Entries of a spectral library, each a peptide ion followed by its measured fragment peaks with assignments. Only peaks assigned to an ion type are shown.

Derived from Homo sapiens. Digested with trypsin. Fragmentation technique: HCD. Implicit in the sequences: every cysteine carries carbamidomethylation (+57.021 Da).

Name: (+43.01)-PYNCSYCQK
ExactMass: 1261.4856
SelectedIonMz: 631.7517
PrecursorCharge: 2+
mz: [101.072, 113.071, 129.102, 130.086, 133.043, 136.076, 141.066, 147.113, 257.162, 258.146, 275.081, 275.171, 276.134, 289.096, 304.129, 411.135, 418.173, 435.202, 578.203, 598.264, 685.298, 828.303, 845.330, 942.348, 959.372, 1122.432]
intensity: [78, 776, 256, 152, 89, 260, 999, 188, 24, 101, 32, 118, 145, 26, 158, 34, 109, 289, 98, 184, 302, 25, 359, 203, 534, 199]
ann: ["imm Q", "a1", "y1-H2O", "y1-NH3", "imm C(cam)", "imm Y", "b1", "y1", "y2-H2O", "y2-NH3", "int(NC)", "y2", "a2", "int(CQ)", "b2", "int(CSY)", "b3", "y3", "b4", "y4", "y5", "b6", "y6", "y7-NH3", "y7", "y8"]
Assignment confidence: 99%

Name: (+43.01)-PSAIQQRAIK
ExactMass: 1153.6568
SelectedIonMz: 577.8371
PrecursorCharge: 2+
mz: [84.045, 84.081, 86.097, 101.071, 113.071, 129.102, 130.086, 141.066, 147.113, 200.103, 210.087, 228.098, 260.197, 281.124, 299.134, 403.717, 412.221, 412.725, 428.773, 464.291, 487.337, 507.807, 568.833, 615.398, 726.430, 743.453, 856.538, 895.477, 927.574, 1008.554, 1014.608]
intensity: [120, 626, 618, 131, 464, 760, 440, 290, 814, 106, 543, 415, 168, 965, 739, 144, 195, 197, 111, 176, 72, 148, 217, 324, 202, 999, 833, 349, 344, 256, 311]
ann: ["imm Q-NH3", "imm K-NH3", "imm L/I", "imm Q", "a1", "y1-H2O", "y1-NH3", "b1", "y1", "a2", "b2-H2O", "b2", "y2", "b3-H2O", "b3", "b7-H2O++", "b4", "b7++", "y7++", "y8++", "y4", "y9++", "precursor-H2O++", "y5", "y6-NH3", "y6", "y7", "b8", "y8", "b9", "y9"]
Assignment confidence: 99%

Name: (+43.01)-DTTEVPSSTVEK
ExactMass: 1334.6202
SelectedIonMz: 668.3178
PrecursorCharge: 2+
mz: [129.103, 130.087, 147.113, 157.098, 159.041, 185.093, 213.087, 231.098, 242.078, 260.088, 276.156, 343.125, 361.136, 472.168, 472.239, 490.177, 563.305, 601.286, 729.383, 747.389, 846.457, 957.491, 975.504, 1076.543]
intensity: [78, 43, 49, 35, 45, 61, 47, 63, 62, 65, 34, 313, 48, 366, 44, 94, 42, 40, 46, 999, 296, 34, 147, 47]
ann: ["y1-H2O", "y1-NH3", "y1", "int(PS-CO)", "b1", "int(PS)", "int(TE-H2O)", "int(TE)", "b2-H2O", "b2", "y2", "b3-H2O", "b3", "b4-H2O", "int(PSSTV)", "b4", "y5", "int(PSSTVE)", "y7-H2O", "y7", "y8", "y9-H2O", "y9", "y10"]
Assignment confidence: 99%